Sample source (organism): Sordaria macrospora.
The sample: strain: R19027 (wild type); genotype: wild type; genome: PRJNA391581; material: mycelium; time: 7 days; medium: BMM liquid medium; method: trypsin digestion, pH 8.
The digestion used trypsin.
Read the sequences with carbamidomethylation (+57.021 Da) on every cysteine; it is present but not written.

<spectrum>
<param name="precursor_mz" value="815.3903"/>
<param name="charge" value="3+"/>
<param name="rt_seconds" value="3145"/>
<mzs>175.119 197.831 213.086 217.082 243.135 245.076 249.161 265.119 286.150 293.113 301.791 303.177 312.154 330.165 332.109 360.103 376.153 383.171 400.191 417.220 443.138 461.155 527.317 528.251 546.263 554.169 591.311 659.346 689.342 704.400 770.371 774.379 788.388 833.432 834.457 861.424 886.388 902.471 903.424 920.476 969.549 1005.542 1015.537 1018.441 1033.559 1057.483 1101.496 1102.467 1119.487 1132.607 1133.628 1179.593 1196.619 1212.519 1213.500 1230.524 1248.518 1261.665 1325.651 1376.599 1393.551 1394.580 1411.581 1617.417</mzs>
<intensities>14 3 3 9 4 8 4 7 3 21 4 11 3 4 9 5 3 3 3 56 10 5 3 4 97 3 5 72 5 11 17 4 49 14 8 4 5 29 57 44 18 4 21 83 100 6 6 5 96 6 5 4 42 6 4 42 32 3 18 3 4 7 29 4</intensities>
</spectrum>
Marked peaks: 175.12 = y1 +R; 303.18 = y2 +Q; 417.22 = y3 +N; 546.26 = y4 +E; 659.35 = y5 +I; 788.39 = y6 +E; 903.42 = y7 +D; 1018.44 = y8 +D; 1119.49 = y9 +T; 1248.52 = y10 +E; 1411.58 = y11 +Y; 591.31 = b5; 704.40 = b6 +L; 920.48 = b8 +ES; 1033.56 = b9 +L; 1196.62 = b10 +Y; 1325.65 = b11 +E; 286.15 = y2-NH3; 400.19 = y3-NH3; 528.25 = y4-H2O; 265.12 = y4-NH3++; 770.37 = y6-H2O; 886.39 = y7-NH3; 1102.47 = y9-NH3; 1230.52 = y10-H2O; 1394.58 = y11-NH3; 527.32 = b5-CH4SO; 902.47 = b8-H2O; 1015.54 = b9-H2O; 1179.59 = b10-NH3; 1261.67 = b11-CH4SO; 217.08 = int ES; 243.14 = int LE; 245.08 = int DE; 293.11 = int YE; 312.15 = int LES-H2O; 330.17 = int LES; 332.11 = int TDD; 360.10 = int DDE
Peptide: KITTM[Oxidation]LESLYETDDEIENQR, near certain, 99%
Theoretical neutral mass: 2443.1425 Da
Mass error: +2.7 ppm
Share of listed intensity explained: 88%
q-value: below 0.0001
Organism: Sordaria macrospora
Neutral mass: 2443.149 Da